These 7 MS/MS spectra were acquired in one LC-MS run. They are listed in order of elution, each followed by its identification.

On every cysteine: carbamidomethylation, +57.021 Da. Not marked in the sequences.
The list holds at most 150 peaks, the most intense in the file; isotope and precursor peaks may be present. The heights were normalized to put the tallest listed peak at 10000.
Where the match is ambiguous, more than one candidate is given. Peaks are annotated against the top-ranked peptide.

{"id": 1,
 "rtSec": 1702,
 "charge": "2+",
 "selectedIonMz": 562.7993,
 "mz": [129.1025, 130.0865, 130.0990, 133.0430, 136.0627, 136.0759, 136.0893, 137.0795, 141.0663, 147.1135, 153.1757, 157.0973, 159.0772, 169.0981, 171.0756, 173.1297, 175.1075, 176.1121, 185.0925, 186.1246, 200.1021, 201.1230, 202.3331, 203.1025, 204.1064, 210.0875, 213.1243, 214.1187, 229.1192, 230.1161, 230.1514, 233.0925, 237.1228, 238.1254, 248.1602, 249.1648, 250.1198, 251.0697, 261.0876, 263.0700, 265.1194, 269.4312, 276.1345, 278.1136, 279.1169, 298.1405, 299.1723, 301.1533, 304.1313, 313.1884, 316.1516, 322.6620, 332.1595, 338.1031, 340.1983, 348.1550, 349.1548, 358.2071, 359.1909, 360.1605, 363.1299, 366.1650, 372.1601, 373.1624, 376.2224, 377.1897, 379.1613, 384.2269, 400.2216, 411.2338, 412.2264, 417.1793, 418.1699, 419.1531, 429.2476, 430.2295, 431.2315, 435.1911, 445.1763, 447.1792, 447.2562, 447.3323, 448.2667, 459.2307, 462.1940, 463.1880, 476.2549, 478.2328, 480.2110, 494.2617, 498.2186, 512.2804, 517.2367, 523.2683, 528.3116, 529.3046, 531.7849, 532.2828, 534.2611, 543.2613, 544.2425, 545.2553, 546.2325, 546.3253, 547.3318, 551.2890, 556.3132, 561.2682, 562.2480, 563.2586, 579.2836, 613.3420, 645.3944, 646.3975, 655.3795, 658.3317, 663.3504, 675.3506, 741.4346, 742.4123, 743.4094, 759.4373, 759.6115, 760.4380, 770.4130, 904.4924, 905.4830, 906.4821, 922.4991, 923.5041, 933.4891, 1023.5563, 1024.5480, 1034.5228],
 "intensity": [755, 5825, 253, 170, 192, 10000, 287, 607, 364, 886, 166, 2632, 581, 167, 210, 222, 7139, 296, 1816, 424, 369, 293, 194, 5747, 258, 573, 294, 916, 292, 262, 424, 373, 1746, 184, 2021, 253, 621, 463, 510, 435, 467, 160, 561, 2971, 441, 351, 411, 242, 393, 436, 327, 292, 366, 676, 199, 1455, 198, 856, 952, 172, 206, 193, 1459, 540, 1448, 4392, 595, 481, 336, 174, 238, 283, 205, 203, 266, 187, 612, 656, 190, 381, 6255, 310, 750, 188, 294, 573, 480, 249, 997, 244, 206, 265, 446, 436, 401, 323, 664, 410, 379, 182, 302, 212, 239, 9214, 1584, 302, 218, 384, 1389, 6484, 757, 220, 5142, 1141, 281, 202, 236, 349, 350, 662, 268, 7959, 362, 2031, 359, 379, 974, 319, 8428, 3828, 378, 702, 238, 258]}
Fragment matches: y1 147.1135, y2 248.1602, y3 376.2224, y4 447.2562, y5 546.3253, y6 645.3944, y7 759.4373, y8 922.4991, y9 1023.5563, y9++ 512.2804, b2 203.1025, b3 366.1650, b4 480.2110, b5 579.2836, y1-H2O 129.1025, y1-NH3 130.0865, y2-H2O 230.1514, y3-H2O 358.2071, y3-NH3 359.1909, y4-H2O 429.2476, y4-NH3 430.2295, y5-H2O 528.3116, y5-NH3 529.3046, y7-H2O 741.4346, y7-NH3 742.4123, y8-H2O 904.4924, y8-NH3 905.4830, b2-H2O 185.0925, b3-H2O 348.1550, b4-H2O 462.1940, b4-NH3 463.1880, a2 175.1075, NV-CO internal 186.1246, AQ internal 200.1021, NV internal 214.1187, QT internal 230.1161, TY-CO internal 237.1228, YN-CO internal 250.1198, TY internal 265.1194, YN internal 278.1136, VAQ internal 299.1723, AQT internal 301.1533, NVV internal 313.1884, TYN internal 379.1613, NVVA internal 384.2269, VAQT internal 400.2216, YNVV internal 476.2549, TYNV internal 478.2328, immonium Y 136.0759, immonium Y iso1 137.0795, a2 iso1 176.1121, b2 iso1 204.1064, TY-CO internal iso1 238.1254, y2 iso1 249.1648, YN internal iso1 279.1169, b3-H2O iso1 349.1548, y5 iso1 547.3318, y6 iso1 646.3975, y7-NH3 iso1 743.4094, y7 iso1 760.4380, y8-NH3 iso1 906.4821, y8 iso1 923.5041
Candidates, best first:
1. TTYNVVAQTK | 99%
Elemental formula: C49H81N13O17
Species: Aspergillus oryzae
Order not shown by the fragments: none

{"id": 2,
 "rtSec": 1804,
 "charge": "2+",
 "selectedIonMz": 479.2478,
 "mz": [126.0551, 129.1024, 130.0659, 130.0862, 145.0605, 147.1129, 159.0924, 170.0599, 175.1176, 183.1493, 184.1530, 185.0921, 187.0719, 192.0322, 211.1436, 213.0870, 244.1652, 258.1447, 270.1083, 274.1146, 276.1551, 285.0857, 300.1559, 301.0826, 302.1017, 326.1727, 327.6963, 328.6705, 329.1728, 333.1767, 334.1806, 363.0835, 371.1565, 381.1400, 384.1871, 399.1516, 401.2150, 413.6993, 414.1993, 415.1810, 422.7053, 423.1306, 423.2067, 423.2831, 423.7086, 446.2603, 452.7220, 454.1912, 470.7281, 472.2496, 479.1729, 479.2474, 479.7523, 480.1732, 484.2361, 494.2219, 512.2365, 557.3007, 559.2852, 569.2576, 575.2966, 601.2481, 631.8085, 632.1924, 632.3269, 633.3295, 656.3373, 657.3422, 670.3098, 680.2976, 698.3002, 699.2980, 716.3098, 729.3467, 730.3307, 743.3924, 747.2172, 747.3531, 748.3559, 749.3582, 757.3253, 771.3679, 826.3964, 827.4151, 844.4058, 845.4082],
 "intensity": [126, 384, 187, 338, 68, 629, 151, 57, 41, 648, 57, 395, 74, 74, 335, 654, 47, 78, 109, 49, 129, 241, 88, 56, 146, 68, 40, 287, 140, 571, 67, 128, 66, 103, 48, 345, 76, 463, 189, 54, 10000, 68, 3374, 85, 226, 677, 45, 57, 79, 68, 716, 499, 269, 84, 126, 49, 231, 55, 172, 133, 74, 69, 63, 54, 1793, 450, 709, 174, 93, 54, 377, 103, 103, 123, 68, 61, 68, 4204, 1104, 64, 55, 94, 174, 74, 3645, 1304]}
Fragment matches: y1 147.1129, y2 276.1551, y3 333.1767, y4 446.2603, y6 632.3269, y7 747.3531, y8 844.4058, y8++ 422.7053, b2 211.1436, b3 326.1727, b5 512.2365, y1-H2O 129.1024, y1-NH3 130.0862, y2-H2O 258.1447, y7-H2O 729.3467, y7-NH3 730.3307, y8-H2O 826.3964, y8-H2O++ 413.6993, b5-H2O 494.2219, a2 183.1493, parent++ 479.2474, PD-CO internal 185.0921, GE internal 187.0719, PD internal 213.0870, PDG internal 270.1083, GEL internal 300.1559, PDGE internal 399.1516, DGEL internal 415.1810, PDGELG internal 569.2576, a2 iso1 184.1530, y3 iso1 334.1806, y8-H2O++ iso1 414.1993, y8++ iso1 423.2067, y8++ iso2 423.7086, parent++ iso1 479.7523, y6 iso1 633.3295, y7 iso1 748.3559, y7 iso2 749.3582, y8 iso1 845.4082
Candidates, best first:
1. LPDGELGEK | 99%
Elemental formula: C41H68N10O16
Species: Aspergillus oryzae
Order not shown by the fragments: G4-E5
Probable co-eluting peptide: WDPSAPER, 2+, precursor 479.22. Ions: y1 175.1176, y3 401.2150, y4 472.2496, y5 559.2852, y6 656.3373, y7 771.3679

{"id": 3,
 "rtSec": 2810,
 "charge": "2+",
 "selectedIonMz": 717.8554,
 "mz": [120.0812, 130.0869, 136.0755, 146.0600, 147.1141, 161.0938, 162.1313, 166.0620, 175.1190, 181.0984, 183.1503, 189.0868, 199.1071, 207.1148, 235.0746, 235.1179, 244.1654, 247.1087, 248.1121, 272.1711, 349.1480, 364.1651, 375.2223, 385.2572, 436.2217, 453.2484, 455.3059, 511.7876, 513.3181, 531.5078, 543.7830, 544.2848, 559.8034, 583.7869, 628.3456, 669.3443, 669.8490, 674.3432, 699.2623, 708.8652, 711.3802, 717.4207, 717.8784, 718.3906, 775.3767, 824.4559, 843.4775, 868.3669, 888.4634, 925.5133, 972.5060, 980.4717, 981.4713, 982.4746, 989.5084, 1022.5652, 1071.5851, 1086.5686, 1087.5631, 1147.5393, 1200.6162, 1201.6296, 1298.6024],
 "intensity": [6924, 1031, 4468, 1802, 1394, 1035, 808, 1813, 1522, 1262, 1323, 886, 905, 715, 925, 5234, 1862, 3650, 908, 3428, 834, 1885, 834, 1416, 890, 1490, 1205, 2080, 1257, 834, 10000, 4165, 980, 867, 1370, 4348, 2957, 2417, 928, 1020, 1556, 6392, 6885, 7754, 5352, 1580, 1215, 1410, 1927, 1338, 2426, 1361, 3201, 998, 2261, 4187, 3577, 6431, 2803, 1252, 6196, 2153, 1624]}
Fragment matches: y1 175.1190, y2 272.1711, y3 385.2572, y4 513.3181, y5 628.3456, y6 775.3767, y7 888.4634, y8 989.5084, y9 1086.5686, y9++ 543.7830, y10 1200.6162, b3 349.1480, y6-CH4SO 711.3802, y7-NH3++ 436.2217, y8-CH4SO 925.5133, y9-CH4SO 1022.5652, y9-CH4SO++ 511.7876, a2 207.1148, parent-H2O++ 708.8652, PT-H2O internal 181.0984, PT internal 199.1071, immonium F 120.0812, y9++ iso1 544.2848, y9 iso1 1087.5631, y10 iso1 1201.6296
Candidates, best first:
1. FSNPTIM(ox)DQLPR | 99%
Elemental formula: C62H99N17O20S
Species: Aspergillus oryzae
Order not shown by the fragments: F1-S2

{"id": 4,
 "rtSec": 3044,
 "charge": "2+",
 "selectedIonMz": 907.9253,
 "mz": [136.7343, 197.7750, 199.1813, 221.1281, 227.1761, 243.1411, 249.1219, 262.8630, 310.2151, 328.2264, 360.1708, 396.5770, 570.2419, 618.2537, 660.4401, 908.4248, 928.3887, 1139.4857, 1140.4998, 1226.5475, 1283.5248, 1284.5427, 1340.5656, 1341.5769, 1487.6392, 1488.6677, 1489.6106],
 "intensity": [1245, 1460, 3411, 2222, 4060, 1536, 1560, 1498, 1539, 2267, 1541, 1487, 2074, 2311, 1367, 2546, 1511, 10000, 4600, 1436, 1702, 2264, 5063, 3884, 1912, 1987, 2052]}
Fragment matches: y8 928.3887, y10 1139.4857, y10++ 570.2419, y12 1283.5248, y13 1340.5656, y14 1487.6392, b2 227.1761, b3 328.2264, b3-H2O 310.2151, a2 199.1813, TF-CO internal 221.1281, TF internal 249.1219, y13 iso1 1341.5769
Candidates, best first:
1. ILTFGGSPNYEDSDATK | 90%
Elemental formula: C79H119N19O30
Species: Aspergillus oryzae
Order not shown by the fragments: G6-S7, P8-N9, Y10-K17

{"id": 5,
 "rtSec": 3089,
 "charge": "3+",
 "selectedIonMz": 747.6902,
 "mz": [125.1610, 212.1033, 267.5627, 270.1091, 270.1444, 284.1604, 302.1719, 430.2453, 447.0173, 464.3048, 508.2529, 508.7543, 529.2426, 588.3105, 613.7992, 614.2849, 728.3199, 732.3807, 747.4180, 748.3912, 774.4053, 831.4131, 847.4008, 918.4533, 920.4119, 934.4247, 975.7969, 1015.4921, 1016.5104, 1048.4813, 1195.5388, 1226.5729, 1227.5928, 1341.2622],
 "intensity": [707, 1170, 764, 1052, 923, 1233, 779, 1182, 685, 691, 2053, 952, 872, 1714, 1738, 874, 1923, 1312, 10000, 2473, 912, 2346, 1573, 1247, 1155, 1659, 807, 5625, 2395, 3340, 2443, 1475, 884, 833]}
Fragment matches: y4 430.2453, y6 588.3105, y7 774.4053, y8 831.4131, y9 918.4533, y10 1015.4921, y10++ 508.2529, y12++ 613.7992, b13 1226.5729, y19-NH3++ 920.4119, b3-H2O 270.1444, NP internal 212.1033, PGD internal 270.1091, y10++ iso1 508.7543
Candidates, best first:
1. SSIPGDISSGNPNPSGWGTPSAR | 90%
Elemental formula: C94H145N29O35
Species: Aspergillus oryzae
Order not shown by the fragments: S1-N11, P12-N13, G18-T19, P20-R23

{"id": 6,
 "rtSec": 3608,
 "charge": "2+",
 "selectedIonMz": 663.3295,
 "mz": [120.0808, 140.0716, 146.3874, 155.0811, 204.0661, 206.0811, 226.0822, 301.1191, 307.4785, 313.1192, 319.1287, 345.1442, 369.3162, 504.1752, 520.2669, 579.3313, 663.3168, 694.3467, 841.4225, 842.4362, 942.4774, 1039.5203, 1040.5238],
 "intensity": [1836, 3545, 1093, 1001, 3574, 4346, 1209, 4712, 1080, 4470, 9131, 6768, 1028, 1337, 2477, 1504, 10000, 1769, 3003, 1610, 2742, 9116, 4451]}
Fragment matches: y5 579.3313, y6 694.3467, y7 841.4225, y8 942.4774, y9 1039.5203, y9++ 520.2669, b2-H2O 155.0811, immonium F 120.0808, y9 iso1 1040.5238
Candidates, best first:
1. ATNPTFDLSGFR | 90%
Elemental formula: C59H88N16O19
Species: Aspergillus oryzae
Order not shown by the fragments: A1-N3, L8-R12

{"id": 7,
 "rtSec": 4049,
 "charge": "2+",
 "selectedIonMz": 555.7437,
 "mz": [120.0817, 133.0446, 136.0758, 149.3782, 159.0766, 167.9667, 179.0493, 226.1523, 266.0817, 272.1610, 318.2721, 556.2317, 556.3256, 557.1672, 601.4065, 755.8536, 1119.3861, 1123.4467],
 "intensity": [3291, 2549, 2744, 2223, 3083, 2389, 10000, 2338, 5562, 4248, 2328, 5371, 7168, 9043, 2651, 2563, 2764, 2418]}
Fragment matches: y1 179.0493, y2 266.0817, b2 159.0766, b3 272.1610, immonium C(cam) 133.0446
Candidates, best first:
1. SALVDMLDSC | 90%
Elemental formula: C44H75N11O18S2
Species: Aspergillus oryzae
Order not shown by the fragments: S1-A2, V4-D8

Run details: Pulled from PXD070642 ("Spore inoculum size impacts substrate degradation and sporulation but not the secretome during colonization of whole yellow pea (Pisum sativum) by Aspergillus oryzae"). Species listed for the study: Lathyrus oleraceus and Aspergillus oryzae RIB40. Conditions of this sample: material: aqueous extract of colonized pea; time: 7 days; medium: whole yellow pea (solid-state fermentation). The sample was digested using trypsin. MS used: Orbitrap Exploris 480.